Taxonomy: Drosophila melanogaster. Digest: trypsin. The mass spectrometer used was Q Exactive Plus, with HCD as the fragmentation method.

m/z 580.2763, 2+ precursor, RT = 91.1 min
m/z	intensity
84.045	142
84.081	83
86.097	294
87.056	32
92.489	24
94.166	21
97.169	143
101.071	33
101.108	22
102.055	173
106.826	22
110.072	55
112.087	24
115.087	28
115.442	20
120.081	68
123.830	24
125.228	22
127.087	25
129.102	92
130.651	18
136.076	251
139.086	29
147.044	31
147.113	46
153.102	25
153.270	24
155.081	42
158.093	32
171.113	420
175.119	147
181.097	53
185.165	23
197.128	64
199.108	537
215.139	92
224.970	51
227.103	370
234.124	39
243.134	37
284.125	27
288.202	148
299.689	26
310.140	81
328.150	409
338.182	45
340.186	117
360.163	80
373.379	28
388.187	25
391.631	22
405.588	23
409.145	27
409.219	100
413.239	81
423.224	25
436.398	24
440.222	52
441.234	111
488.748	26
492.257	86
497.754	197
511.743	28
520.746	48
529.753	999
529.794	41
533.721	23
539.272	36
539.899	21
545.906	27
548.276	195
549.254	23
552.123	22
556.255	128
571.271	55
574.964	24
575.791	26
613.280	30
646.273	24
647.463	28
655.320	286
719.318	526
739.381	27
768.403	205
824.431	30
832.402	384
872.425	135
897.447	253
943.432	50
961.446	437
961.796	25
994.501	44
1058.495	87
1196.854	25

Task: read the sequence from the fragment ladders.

The precursor ion at m/z 580.2763 carries charge 2+, so its neutral mass is 1158.538 Da.

y series, read from the C-terminus, beginning at water plus a proton (19.018):
y1 175.119: +156.101 = R
y2 338.182: +163.063 = Y
y3 409.219: +71.037 = A
y4 556.255: +147.036 = M(+15.99)
y5 719.318: +163.063 = Y
y6 832.402: +113.084 = L/I
y7 961.446: +129.044 = E
y8 1058.495: +97.049 = P
From the end of the y ladder to the whole peptide (MH+): 101.05 = T

b-ion series, N-terminus onward, starting at 1.007 (a proton):
b2 199.108: +198.101 = perhaps P + T (order unknown)
b3 328.150: +129.042 = E
b4 441.234: +113.084 = L/I

The match is the peptide TPEIYM[+15.9949]AYR. Its calculated mass is 1158.538 Da. Telling L from I takes more than these masses.

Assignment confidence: 99%
Annotation: imm(E-H2O) (84.045), imm(L/I) (86.097), imm(E) (102.055), imm(R-NH3) (112.087), imm(Y) (136.076), y1-NH3 (158.093), a2 (171.113), y1 (175.119), b2-H2O (181.097), b2 (199.108), internal EI-CO (215.139), internal PE (227.103), internal EI (243.134), b3-H2O (310.140), b3 (328.150), y2 (338.182), internal PEI (340.186), y5++ (360.163), y3 (409.219), a4 (413.239), b4-H2O (423.224), b4 (441.234), y4-CH4SO (492.257), y8-CH4SO++ (497.754), y8-H2O++ (520.746), y8++ (529.753), parent-CH4SO++ (548.276), y4 (556.255), parent-H2O++ (571.271), y5-CH4SO (655.320), y5 (719.318), y6-CH4SO (768.403), y6 (832.402), y7-CH4SO (897.447), y7-H2O (943.432), y7 (961.446), y8-CH4SO (994.501), y8 (1058.495)